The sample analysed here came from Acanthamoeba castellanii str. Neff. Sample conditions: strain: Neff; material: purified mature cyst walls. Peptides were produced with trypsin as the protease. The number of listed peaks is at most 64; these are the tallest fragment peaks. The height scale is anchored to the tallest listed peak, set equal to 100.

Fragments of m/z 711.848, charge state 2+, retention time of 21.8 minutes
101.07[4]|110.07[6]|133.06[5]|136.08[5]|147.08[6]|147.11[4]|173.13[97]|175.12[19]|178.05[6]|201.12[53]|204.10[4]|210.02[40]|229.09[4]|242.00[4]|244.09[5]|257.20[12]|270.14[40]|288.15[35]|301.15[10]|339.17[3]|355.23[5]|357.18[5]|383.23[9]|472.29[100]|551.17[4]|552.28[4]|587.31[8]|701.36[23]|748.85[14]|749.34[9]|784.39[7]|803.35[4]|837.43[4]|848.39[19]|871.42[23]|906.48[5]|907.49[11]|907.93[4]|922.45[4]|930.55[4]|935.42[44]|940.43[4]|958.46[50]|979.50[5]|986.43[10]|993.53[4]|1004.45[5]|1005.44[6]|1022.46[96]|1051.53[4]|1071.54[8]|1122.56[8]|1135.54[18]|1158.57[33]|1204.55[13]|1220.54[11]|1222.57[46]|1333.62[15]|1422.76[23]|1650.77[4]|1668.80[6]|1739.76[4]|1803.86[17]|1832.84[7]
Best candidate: SISLSSM[Oxidation]NDPSLR
Conf.: 99%
Modified residues: oxidation on M7; Elemental formula: C57H99N17O23S; Calculated mass: 1421.6820 Da; Share of listed intensity explained: 70%; Cleavages seen: 9 of 12; Protein: Choice-of-anchor A domain-containing protein (ACA1_164810, L8GRM4); Protein positions: 364-376; Organism: Acanthamoeba castellanii; Order taken from the database: S1-I2, P10-L12
Matched peaks:
m/z 173.13: a2
m/z 175.12: y1
m/z 201.12: b2
m/z 270.14: b3-18
m/z 288.15: b3
m/z 383.23: b4-18
m/z 472.29: y4
m/z 587.31: y5
m/z 701.36: y6
m/z 784.39: y7-64
m/z 848.39: y7
m/z 871.42: y8-64
m/z 935.42: y8
m/z 958.46: y9-64
m/z 1004.45: y9-18
m/z 1005.44: y9-17
m/z 1022.46: y9
m/z 1071.54: y10-64
m/z 1135.54: y10
m/z 1158.57: y11-64
m/z 1204.55: y11-18
m/z 1222.57: y11